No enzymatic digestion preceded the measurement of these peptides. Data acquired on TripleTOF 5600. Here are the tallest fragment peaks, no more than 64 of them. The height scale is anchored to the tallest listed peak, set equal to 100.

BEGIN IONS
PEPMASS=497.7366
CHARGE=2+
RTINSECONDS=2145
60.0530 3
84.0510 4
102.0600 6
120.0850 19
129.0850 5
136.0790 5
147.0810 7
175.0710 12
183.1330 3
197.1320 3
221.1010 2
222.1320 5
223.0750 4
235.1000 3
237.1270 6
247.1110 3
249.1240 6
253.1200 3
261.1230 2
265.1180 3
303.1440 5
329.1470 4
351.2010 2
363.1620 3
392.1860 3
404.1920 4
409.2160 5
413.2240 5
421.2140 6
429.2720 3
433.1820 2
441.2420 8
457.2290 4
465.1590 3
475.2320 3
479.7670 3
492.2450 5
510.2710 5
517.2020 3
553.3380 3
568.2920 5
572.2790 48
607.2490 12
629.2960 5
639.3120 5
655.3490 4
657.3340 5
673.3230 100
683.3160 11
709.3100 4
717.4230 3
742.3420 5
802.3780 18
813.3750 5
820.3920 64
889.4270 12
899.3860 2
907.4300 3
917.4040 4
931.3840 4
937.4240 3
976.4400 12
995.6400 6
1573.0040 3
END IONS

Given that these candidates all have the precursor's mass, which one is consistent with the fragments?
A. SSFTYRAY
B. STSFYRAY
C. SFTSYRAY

A (SSFTYRAY).

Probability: 90%
Peak identities: b(2) 175.07, y(2) 253.12, internal-TY 265.12, b(6)-NH3^2+ 363.16, y(3)-NH3 392.19, y(3) 409.22, internal-TYR 421.21, y(4) 572.28, y(5) 673.32, b(6) 742.34, y(6)-H2O 802.38, b(7) 813.38, y(6) 820.39, y(7)-H2O 889.43, y(7) 907.43